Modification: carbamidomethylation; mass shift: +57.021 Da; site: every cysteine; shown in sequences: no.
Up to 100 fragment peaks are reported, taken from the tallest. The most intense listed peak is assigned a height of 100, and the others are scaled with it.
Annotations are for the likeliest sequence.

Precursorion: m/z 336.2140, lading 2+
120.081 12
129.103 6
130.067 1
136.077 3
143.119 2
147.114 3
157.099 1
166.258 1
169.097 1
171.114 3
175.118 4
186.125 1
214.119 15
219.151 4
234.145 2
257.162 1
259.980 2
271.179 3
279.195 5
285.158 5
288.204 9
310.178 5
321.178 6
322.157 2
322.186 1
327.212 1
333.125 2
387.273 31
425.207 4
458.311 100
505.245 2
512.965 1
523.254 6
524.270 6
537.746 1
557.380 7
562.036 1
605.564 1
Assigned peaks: 175.118 (y1); 288.204 (y2); 387.273 (y3); 458.311 (y4); 557.380 (y5); 279.195 (y5++); 214.119 (b3); 285.158 (b4); 271.179 (y2-NH3); 186.125 (a3); 257.162 (a4); 327.212 (p-H2O++); 129.103 (GV-CO internal); 143.119 (VA-CO internal); 157.099 (GV internal); 171.114 (VA internal)
Likeliest peptide: GGVAVIR
Match confidence: confident, 98%
Monoisotopic mass: 670.4126 Da
Precursor error: +1.2 ppm
Matched intensity: 75%
Bonds covered: 5 of 6
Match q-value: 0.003
Source protein: Heat shock protein 60, mitochondrial (HSP60, P19882)
Protein positions: 396-402
Observed mass: 670.413 Da
Cleavage: one end was not made by the enzyme
Residues the ladder does not order: none

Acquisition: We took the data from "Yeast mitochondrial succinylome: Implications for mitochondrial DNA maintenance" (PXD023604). Biological source: Saccharomyces cerevisiae. The study maps lysine succinylation of proteins in purified mitochondria of Saccharomyces cerevisiae. Mitoplasts from wild type and an LSC1 deletion strain (succinyl-CoA ligase subunit) were analysed in biological triplicates, with anti-succinyllysine enrichment and a protein background aliquot. Protease used: trypsin. Data were collected with HCD fragmentation on LTQ Orbitrap Elite.